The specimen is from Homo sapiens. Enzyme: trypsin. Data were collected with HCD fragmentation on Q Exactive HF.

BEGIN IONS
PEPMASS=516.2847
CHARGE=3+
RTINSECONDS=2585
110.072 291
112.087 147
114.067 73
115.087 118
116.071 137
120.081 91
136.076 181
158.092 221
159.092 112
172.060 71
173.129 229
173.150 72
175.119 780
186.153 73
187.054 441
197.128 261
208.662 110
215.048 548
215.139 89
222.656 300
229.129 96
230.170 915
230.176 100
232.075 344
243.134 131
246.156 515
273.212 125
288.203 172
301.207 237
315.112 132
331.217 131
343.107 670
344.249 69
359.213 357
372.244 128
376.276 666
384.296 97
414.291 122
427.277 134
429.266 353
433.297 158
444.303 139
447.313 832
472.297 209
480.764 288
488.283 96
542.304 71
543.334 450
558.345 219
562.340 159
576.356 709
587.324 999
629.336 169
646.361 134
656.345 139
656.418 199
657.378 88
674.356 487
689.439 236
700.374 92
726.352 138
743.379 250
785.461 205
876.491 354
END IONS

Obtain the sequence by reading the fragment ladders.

The neutral mass of the precursor (m/z 516.2847, 3+) is 1545.832 Da.

Reading from the C-terminal end, the y series starts at water plus a proton (19.018):
y1 175.119: +156.101 = R
y2 288.203: +113.084 = L/I
y3 444.303: +156.100 = R
y5 646.361: +202.058 = perhaps A + M, or D + S (order unknown)
The gap from the last y ion to the whole peptide (MH+) is 900.48, which corresponds to a gap, not read here

b series, N-terminal end first, starting from the mass of a proton (1.007):
b1 359.213: +358.206 = E with the terminal +229.16
b2 472.297: +113.084 = L/I
b3 587.324: +115.027 = D
b4 674.356: +87.032 = S

Joining the ladders at b 674.356 and y 646.361: 227.13 = perhaps A + R, or L/I + N, or Q + V (order unknown)

Combined: [TMT6plex]-ELDS[227.13 Da][202.058 Da]RLR. These steps give only the mass of each gap. I and L are not distinguished.

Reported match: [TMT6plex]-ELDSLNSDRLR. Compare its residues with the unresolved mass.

Gap 227.13 -> LN (227.127)
Gap 202.058 -> SD (202.059)
Calculated mass 1545.831 Da; observed 1545.832 Da.

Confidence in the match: very high, 99%
Explained peaks:
immonium R-NH3	112.09
y1-NH3	158.09
y1	175.12
y3(2+)	222.66
whole tag	230.17
y2	288.20
a1	331.22
b1	359.21
y3-NH3	427.28
y3	444.30
b2	472.30
y8(2+)	480.76
y4-NH3	542.30
b3	587.32
y5-NH3	629.34
y5	646.36
b4-H2O	656.35
b4	674.36
y6-NH3	743.38